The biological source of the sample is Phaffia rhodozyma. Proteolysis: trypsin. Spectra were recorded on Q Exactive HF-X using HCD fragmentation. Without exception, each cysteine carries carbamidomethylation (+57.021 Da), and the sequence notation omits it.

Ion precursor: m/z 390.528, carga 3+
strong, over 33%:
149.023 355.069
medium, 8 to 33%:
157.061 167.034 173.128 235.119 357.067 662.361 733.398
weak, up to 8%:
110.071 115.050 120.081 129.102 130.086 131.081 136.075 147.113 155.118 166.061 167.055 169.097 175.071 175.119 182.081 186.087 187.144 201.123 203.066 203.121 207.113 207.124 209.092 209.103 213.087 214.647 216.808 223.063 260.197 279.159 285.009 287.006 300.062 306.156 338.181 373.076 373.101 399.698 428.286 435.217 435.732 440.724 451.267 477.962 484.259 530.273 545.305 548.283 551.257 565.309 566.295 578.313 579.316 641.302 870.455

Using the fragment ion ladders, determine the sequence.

Converting the precursor at m/z 390.528 (3+) to neutral mass gives 1168.562 Da.

y series read C-terminus first; origin at water plus a proton (19.018):
y1 175.119: +156.101 = R
y2 338.181: +163.062 = Y
y3 451.267: +113.086 = L/I
y4 565.309: +114.042 = N
y5 662.361: +97.052 = P
y6 733.398: +71.037 = A
y7 870.455: +137.057 = H
Taking the last y ion from MH+ leaves 299.11 = a gap that this step does not resolve

Combined: <299.11>HAPNLYR. These steps give only the mass of each gap. L = Leu or Ile.

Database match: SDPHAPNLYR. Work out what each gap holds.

299.11 = SDP (calculated 299.112)
The peptide's calculated mass is 1168.563 Da.

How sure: very high, 99%
Peaks accounted for:
110.071,imm. H
136.075,imm. Y
175.071,a2
175.119,y1
203.066,b2
338.181,y2
435.732,y7^2+
451.267,y3
484.259,y8^2+
548.283,y4-17
565.309,y4
662.361,y5
733.398,y6
870.455,y7